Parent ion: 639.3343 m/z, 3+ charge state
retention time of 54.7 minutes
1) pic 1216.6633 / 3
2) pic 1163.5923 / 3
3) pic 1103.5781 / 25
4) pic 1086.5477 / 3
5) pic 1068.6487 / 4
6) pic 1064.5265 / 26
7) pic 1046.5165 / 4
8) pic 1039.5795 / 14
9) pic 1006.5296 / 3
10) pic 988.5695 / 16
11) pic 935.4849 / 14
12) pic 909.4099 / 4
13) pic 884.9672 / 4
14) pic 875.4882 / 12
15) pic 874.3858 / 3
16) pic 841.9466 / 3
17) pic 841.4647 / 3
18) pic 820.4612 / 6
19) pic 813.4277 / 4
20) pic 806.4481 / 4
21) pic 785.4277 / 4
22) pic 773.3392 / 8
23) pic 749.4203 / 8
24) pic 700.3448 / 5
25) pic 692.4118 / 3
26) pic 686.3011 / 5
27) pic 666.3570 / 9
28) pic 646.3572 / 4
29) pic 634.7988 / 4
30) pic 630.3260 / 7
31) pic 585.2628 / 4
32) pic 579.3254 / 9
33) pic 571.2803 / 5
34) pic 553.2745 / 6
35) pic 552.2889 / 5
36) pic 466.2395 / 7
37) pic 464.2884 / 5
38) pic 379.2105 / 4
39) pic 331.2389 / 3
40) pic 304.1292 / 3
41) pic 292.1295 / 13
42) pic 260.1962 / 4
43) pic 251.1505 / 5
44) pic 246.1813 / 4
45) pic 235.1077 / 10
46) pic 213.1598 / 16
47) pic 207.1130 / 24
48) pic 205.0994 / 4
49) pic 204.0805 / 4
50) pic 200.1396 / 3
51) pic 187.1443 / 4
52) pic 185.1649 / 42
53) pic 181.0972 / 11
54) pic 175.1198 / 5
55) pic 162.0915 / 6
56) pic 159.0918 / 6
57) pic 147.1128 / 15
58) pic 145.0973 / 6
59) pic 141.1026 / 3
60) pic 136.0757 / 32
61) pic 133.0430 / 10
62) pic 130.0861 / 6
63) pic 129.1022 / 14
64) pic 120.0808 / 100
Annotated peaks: y1 = 147.1128, y2 = 260.1962, y3 = 331.2389, y6 = 692.4118, y7 = 806.4481, y8 = 935.4849, y9 = 1006.5296, y10 = 1103.5781, y10 2+ = 552.2889, y11 = 1216.6633, y15 2+ = 841.4647, y16 2+ = 884.9672, b2 = 235.1077, b6 = 700.3448, b7 = 813.4277, y1-H2O = 129.1022, y1-NH3 = 130.0861, y10-CH4SO = 1039.5795, y10-NH3 = 1086.5477, b3-H2O = 304.1292, a2 = 207.1130, a7 = 785.4277, int LQH = 379.2105, int SLQH = 466.2395, imm(F) = 120.0808
Top hit: FSSLQHLPAENTM(+15.99)LALK
ID confidence: near certain
Theoretical neutral mass: 1914.9873 Da | Share of listed intensity explained: 47% | Bond coverage: 11 of 16 | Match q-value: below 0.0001 | Protein: Alpha-2-macroglobulin (LOC127362918, A0A8P4G962) | Organism: Dicentrarchus labrax | Neutral mass: 1914.981 Da

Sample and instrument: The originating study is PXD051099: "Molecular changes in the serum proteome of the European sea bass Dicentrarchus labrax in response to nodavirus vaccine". The sample was obtained from Dicentrarchus labrax. Conditions of this sample: material: blood serum. The peptides result from digestion with trypsin. Measurements were performed with Orbitrap Exploris 480 as the instrument.